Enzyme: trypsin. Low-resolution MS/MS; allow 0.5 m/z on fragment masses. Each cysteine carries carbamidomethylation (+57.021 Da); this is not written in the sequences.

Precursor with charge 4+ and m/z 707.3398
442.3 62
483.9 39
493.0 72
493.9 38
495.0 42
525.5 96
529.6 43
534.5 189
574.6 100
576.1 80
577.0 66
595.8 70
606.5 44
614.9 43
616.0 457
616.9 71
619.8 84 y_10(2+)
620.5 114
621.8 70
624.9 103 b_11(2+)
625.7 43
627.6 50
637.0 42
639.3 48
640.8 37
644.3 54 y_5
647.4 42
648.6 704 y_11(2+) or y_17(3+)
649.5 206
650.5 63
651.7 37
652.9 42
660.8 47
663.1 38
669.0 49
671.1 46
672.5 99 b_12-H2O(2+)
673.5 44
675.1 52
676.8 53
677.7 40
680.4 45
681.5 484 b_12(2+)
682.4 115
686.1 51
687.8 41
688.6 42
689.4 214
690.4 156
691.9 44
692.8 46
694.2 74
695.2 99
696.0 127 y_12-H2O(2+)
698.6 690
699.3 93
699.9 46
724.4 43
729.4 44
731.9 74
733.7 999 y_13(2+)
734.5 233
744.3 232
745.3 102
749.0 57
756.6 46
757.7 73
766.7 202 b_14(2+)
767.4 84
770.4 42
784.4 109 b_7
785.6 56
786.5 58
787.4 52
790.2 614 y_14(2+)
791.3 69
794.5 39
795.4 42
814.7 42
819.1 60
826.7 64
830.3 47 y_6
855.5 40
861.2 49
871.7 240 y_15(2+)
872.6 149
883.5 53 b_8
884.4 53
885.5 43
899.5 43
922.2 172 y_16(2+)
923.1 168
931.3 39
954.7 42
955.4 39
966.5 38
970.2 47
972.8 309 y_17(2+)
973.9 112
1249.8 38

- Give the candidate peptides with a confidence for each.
  * HTEVMDAVTTYLGLGSYASWDEPKR (0.99)

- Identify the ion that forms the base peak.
  m/z 733.7 is identified as y_13(2+), representing the last 13 residues (GLGSYASWDEPKR), charge 2+.

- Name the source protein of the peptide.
  Phosphoenolpyruvate carboxylase 1 (Ppc1, P81831), residues 460 to 484; the same sequence is also encoded elsewhere (other genes: 1).

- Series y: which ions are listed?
  y5, y6, y10, y13, y14, y15, y16 and y17.